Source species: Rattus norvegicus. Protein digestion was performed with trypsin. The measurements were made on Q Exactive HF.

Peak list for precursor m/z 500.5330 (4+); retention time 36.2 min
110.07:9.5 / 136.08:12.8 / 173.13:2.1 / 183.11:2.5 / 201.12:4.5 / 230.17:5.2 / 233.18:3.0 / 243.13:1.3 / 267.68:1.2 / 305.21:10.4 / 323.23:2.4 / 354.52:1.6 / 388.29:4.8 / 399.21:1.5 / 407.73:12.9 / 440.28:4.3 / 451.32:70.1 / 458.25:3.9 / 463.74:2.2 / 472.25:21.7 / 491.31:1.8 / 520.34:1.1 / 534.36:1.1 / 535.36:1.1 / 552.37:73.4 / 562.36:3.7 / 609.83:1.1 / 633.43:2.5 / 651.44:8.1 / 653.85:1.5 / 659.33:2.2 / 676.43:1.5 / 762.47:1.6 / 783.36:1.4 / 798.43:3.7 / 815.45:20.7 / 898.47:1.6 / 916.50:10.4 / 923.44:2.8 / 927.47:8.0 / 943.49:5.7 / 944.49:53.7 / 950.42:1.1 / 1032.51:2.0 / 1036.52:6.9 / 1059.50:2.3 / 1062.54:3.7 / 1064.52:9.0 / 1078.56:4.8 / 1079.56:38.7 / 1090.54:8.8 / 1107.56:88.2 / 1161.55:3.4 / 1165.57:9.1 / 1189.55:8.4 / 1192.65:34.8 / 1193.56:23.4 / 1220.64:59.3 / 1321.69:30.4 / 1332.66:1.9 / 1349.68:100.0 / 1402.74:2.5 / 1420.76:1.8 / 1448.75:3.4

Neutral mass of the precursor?
With 1.00728 as the proton mass, (m/z − 1.00728) × 4 = 1998.103 Da.

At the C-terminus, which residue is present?
It is lysine (K).

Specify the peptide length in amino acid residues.
It contains 11 residues.

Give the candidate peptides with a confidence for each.
#1 (tmtpro)-TRHDEYLEVTK(tmtpro), probability 99%

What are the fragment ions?
110.07	Imm-H
136.08	Imm-Y
267.68	y2-H2O^2
305.21	tag ion
399.21	b4-NH3^2
407.73	b4^2
451.32	y1
463.74	b5-NH3^2
472.25	b5^2
534.36	y2-H2O
552.37	y2
633.43	y3-H2O
651.44	y3
762.47	y4-H2O
943.49	b5

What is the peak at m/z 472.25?
The signal at m/z 472.25 is annotated b5^2: the first 5 residues (TRHDE), charge 2+.